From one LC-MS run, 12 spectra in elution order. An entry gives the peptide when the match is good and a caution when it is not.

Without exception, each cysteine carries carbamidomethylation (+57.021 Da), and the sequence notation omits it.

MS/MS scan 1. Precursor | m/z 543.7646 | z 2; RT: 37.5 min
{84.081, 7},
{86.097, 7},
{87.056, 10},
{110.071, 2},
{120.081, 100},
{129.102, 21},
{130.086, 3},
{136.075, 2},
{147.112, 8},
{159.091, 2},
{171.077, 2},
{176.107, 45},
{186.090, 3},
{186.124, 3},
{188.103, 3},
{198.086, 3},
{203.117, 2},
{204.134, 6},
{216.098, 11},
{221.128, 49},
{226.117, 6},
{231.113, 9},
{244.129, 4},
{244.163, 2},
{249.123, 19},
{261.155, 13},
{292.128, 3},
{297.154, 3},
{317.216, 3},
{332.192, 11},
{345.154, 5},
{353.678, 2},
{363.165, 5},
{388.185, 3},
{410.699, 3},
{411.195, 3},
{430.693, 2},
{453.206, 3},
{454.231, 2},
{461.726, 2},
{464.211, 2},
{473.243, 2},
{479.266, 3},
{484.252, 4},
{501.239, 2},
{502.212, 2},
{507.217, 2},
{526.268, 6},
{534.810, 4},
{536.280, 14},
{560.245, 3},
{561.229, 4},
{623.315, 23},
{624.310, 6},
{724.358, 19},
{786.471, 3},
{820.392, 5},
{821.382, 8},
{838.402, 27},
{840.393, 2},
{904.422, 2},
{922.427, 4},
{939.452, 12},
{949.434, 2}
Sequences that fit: {"FYDNNKTGK": "45%"}
Peak identities: 147.112: y1 | 204.134: y2 | 939.452: y8 | 129.102: y1-H2O | 130.086: y1-NH3 | 186.124: y2-H2O | 922.427: y8-NH3 | 461.726: y8-NH3(2+) | 84.081: imm(K-NH3) | 87.056: imm(N) | 120.081: imm(F) | 136.075: imm(Y)

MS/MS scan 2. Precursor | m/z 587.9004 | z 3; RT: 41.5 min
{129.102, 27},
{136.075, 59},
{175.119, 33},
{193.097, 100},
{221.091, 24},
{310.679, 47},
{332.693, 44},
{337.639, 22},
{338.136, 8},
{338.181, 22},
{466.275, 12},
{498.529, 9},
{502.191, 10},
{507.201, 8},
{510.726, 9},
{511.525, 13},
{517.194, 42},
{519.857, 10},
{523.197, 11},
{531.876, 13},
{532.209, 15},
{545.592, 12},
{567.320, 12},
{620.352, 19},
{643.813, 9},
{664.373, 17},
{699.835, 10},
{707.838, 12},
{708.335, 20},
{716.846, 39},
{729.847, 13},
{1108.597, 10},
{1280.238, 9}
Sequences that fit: unidentified

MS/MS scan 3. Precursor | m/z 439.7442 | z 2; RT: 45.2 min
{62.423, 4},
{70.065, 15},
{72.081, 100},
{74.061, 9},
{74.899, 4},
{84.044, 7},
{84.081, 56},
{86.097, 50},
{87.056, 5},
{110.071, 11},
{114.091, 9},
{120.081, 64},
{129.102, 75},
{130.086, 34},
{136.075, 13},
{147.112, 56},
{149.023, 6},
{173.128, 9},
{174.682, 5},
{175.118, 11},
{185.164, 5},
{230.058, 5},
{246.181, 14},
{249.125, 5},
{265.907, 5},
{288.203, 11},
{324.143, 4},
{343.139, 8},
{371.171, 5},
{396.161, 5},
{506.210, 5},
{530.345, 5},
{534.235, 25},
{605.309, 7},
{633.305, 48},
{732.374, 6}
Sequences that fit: unknown

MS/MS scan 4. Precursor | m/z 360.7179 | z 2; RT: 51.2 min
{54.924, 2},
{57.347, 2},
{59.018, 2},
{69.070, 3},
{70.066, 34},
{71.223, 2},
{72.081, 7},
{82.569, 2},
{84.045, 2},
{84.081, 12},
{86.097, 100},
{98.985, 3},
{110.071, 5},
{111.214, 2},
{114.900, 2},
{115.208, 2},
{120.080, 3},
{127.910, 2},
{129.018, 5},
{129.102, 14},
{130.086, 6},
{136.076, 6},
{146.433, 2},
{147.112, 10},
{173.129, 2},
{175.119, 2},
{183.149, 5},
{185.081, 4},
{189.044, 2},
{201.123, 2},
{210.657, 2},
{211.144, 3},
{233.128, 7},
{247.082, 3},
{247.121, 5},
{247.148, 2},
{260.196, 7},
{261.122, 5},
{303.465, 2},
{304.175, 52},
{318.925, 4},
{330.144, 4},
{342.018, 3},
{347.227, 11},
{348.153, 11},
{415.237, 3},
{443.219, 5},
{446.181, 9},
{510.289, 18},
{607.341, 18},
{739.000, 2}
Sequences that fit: none found

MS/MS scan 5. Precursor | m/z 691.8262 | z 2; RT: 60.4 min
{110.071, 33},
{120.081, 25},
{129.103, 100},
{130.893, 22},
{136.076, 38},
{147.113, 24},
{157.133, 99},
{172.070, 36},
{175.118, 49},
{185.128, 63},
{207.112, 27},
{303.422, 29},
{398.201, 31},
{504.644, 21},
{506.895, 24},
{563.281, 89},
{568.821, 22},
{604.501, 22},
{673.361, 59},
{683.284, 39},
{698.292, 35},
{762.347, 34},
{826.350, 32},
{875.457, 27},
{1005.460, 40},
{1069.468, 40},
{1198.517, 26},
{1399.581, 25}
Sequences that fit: {"ALESGVQDM(+15.99)FNR": "70%"}
Peak identities: 175.118: y1 | 698.292: y5 | 826.350: y6 | 1069.468: y9 | 1198.517: y10 | 185.128: b2 | 762.347: y6-CH4SO | 157.133: a2 | 120.081: imm(F)

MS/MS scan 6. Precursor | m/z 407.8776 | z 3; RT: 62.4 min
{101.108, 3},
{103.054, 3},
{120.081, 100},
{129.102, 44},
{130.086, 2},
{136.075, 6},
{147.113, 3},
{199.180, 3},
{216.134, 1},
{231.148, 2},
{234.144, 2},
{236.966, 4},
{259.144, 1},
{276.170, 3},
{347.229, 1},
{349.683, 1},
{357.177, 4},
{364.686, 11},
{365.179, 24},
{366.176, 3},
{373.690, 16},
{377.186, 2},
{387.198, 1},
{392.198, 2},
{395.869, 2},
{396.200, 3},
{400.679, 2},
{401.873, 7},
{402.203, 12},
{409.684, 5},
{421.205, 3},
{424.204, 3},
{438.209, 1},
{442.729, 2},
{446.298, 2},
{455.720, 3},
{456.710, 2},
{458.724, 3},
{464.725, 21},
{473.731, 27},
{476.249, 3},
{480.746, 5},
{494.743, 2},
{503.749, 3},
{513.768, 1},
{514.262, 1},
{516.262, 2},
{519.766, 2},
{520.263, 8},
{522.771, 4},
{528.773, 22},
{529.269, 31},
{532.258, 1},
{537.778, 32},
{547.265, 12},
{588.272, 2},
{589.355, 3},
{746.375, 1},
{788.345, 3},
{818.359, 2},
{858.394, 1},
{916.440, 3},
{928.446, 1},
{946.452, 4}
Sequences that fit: unknown

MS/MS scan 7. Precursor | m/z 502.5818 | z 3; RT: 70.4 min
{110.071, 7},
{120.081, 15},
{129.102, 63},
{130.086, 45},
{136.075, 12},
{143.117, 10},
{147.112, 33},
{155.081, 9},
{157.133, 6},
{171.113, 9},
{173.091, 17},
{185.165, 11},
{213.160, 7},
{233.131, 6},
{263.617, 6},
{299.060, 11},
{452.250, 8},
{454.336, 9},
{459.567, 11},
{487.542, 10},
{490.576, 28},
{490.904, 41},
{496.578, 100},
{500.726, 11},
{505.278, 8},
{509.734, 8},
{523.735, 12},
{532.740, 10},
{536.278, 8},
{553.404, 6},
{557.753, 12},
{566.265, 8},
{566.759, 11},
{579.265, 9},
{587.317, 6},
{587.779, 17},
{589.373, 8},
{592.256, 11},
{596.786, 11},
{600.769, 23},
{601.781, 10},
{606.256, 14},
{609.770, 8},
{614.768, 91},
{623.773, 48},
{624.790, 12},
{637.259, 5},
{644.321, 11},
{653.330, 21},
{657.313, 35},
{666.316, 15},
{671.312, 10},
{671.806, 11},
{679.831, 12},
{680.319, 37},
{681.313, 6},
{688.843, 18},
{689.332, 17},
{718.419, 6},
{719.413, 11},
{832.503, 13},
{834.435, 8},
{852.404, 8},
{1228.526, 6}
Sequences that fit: no confident match

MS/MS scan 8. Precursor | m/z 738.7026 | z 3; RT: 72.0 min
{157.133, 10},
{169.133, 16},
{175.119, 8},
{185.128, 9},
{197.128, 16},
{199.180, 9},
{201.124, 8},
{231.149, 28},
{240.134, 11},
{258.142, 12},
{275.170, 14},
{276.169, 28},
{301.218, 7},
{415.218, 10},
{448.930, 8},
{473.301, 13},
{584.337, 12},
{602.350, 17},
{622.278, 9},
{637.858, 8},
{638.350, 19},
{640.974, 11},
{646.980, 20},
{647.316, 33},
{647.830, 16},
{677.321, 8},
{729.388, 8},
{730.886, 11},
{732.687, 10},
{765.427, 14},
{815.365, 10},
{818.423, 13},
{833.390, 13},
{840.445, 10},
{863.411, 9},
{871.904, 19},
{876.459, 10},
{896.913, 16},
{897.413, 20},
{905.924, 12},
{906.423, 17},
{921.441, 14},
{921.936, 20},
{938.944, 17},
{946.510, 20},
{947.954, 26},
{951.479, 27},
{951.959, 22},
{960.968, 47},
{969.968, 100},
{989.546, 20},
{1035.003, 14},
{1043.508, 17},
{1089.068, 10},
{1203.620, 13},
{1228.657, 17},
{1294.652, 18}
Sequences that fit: no peptide assigned

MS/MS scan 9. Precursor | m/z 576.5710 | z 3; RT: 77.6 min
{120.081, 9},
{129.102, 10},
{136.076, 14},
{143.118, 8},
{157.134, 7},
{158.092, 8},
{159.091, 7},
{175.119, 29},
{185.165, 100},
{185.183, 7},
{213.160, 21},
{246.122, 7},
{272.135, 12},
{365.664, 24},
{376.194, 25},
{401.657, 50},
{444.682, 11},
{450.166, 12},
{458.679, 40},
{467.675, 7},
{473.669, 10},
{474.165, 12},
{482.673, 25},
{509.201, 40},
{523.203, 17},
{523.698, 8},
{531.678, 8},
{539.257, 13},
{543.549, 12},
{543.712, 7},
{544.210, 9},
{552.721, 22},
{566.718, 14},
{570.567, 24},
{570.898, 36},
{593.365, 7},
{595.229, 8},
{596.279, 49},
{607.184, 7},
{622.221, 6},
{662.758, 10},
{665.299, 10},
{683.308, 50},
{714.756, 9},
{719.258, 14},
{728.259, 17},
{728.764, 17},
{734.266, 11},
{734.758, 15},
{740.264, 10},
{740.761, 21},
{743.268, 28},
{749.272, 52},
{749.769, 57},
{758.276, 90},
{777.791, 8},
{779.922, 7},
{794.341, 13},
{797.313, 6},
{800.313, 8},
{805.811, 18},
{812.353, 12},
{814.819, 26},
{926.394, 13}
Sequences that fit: none found

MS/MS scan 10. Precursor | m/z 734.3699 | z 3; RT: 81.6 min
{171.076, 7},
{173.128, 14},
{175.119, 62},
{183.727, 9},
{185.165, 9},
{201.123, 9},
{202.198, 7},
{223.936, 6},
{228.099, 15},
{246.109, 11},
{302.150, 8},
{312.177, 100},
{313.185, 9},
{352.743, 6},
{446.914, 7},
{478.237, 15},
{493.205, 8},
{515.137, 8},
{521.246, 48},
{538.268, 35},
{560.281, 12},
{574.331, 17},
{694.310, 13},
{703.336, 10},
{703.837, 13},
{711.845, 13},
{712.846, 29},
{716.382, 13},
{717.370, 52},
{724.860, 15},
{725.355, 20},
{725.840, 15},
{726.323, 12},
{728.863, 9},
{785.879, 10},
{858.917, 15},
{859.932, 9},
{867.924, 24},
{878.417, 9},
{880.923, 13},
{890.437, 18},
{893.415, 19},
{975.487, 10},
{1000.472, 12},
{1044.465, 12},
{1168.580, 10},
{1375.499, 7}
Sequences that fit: no peptide assigned

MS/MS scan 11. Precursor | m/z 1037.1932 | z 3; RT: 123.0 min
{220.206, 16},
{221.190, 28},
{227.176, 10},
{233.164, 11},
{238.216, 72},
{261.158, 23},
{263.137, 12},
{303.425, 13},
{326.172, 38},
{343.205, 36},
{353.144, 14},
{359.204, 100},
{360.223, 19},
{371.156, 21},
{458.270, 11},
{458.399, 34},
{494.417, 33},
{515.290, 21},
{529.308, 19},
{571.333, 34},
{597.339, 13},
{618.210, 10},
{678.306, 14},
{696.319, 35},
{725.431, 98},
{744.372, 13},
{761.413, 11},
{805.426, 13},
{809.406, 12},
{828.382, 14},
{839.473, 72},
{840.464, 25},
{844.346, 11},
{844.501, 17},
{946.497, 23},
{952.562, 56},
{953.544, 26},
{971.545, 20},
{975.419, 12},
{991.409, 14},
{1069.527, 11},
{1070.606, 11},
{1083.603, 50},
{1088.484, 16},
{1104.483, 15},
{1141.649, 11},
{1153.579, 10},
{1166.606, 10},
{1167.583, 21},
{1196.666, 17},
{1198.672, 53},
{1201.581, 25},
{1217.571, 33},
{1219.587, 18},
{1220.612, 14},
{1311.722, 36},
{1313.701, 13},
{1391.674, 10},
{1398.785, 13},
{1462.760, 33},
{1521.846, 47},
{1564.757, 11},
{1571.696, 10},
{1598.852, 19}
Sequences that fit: no peptide assigned

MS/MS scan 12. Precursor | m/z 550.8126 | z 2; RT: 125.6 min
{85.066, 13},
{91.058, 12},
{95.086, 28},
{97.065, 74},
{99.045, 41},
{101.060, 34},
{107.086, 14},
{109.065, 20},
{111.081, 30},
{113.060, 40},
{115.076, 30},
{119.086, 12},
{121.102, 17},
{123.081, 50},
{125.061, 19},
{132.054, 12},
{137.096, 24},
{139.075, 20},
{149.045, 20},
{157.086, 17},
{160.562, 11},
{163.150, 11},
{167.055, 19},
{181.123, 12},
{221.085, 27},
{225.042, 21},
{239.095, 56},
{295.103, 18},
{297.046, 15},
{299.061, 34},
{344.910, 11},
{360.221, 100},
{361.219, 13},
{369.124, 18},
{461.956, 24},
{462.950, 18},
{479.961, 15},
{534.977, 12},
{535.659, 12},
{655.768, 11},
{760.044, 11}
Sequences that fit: no confident match

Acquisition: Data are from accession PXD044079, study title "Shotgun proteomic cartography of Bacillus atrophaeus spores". Sample source (organism): Bacillus atrophaeus ATCC 9372. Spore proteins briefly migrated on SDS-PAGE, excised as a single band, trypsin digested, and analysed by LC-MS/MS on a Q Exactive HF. Recorded for this sample: strain: ATCC 9372; material: spores; extract: SDS-PAGE single band, trypsin digest. Enzymatic digestion was performed using trypsin. MS used: Q Exactive HF.